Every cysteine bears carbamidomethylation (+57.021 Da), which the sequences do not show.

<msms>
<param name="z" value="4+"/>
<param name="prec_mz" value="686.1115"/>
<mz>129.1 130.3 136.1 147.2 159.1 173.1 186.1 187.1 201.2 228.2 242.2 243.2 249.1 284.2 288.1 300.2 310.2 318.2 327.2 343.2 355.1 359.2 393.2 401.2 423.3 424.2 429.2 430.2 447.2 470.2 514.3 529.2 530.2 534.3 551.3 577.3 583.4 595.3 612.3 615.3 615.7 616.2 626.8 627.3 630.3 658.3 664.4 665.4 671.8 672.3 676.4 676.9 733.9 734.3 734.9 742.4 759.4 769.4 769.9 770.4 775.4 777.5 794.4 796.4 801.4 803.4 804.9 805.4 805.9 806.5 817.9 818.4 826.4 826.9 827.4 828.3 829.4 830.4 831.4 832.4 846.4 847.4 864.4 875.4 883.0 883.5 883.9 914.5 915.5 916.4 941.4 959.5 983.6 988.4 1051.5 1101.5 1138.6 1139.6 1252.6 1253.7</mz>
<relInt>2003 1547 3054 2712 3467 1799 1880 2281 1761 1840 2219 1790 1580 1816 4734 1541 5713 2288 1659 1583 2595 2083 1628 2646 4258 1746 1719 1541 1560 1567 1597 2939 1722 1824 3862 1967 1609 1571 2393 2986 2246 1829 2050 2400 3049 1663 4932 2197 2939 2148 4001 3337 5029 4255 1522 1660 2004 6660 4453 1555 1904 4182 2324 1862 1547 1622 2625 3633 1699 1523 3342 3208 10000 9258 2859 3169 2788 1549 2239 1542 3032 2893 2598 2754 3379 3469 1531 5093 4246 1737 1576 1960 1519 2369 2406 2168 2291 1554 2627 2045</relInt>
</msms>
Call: TGELQTFSLLNADVNSHHILQLYK, secure
Precursor mass error: -0.6 ppm
Explained intensity: 41%
Bond coverage: 21 of 23
Species: Trichodesmium erythraeum
Observed mass: 2740.417 Da
Stretches of unproven order: T1-G2, F7-S8
Fragment ions:
mz,ion
147.2,y1
310.2,y2
423.3,y3
551.3,y4
664.4,y5
777.5,y6
914.5,y7
1051.5,y8
1138.6,y9
1252.6,y10
676.4,y11²⁺
733.9,y12²⁺
769.4,y13²⁺
826.4,y14²⁺
883.5,y15²⁺
159.1,b2
288.1,b3
401.2,b4
529.2,b5
630.3,b6
864.4,b8
129.1,y1-H2O
534.3,y4-NH3
612.3,b6-H2O
759.4,b7-H2O
959.5,b9-H2O
846.4,b16²⁺ or b8-H2O
136.1,imm. Y
665.4,y5 13C
1139.6,y9 13C
1253.7,y10 13C

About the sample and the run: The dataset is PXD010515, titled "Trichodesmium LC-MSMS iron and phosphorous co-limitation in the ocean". The sample material stems from Trichodesmium erythraeum IMS101. Sample conditions: strain: IMS101. Enzyme: trypsin. The measurements were made on Orbitrap Fusion. Fragment tolerance: 0.5 m/z.